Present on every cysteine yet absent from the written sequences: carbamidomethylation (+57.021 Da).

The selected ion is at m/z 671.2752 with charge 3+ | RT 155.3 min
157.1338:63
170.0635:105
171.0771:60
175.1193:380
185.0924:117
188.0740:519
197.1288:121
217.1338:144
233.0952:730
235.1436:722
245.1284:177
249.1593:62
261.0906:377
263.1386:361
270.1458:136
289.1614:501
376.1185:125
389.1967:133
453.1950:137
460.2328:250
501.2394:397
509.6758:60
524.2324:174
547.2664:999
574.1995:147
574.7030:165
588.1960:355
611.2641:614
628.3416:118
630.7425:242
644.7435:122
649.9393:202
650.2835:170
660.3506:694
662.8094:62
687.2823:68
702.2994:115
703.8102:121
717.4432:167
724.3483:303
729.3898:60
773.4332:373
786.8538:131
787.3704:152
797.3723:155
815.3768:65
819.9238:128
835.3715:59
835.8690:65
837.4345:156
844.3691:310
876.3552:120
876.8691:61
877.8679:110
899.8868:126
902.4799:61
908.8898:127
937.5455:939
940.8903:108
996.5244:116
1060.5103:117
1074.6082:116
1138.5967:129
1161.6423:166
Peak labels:
y1 +R 175.1193
y3 +MM[+15.9949] 453.1950
y4 +A 524.2324
y5 +S 611.2641
y6 +L 724.3483
y7 +L 837.4345
y12(2+) 703.8102
y16(2+) 940.8903
b2 +ME 261.0906
b3 +D 376.1185
y3-CH4SO 389.1967
y4-CH4SO 460.2328
y5-CH4SO 547.2664
y6-CH4SO 660.3506
y7-CH4SO 773.4332
y16-CH4SO(2+) 908.8898
b5-H2O 588.1960
a2 233.0952
precursor-CH4SO(3+) 649.9393
Call: MEDTEPFSAELLSAMM[+15.9949]R, carrying a calcium ion in place of two protons (+37.947 Da) at an undetermined site
Confidence in the match: 0.50
Runners-up: MEDTEPFSAELLSAM[+15.9949]MR + a calcium ion in place of two protons (+37.947 Da) (site open) [0.40]
Too few site-determining ions to place the modification firmly.
From protein: Guanine nucleotide-binding protein G(o) subunit alpha (Gnao1, P18872)
Organism: Mus musculus

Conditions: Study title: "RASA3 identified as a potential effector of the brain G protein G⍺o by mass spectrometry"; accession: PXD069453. The biological material was derived from Mus musculus. Experimental condition: material: whole brain lysate immunoprecipitate; treatment: anti-Gαo IP, GTPγS; dose: 100 µM nucleotide; extract: gel plug in-gel tryptic digest. Protease for the digest: trypsin. MS/MS acquired on Q Exactive Plus.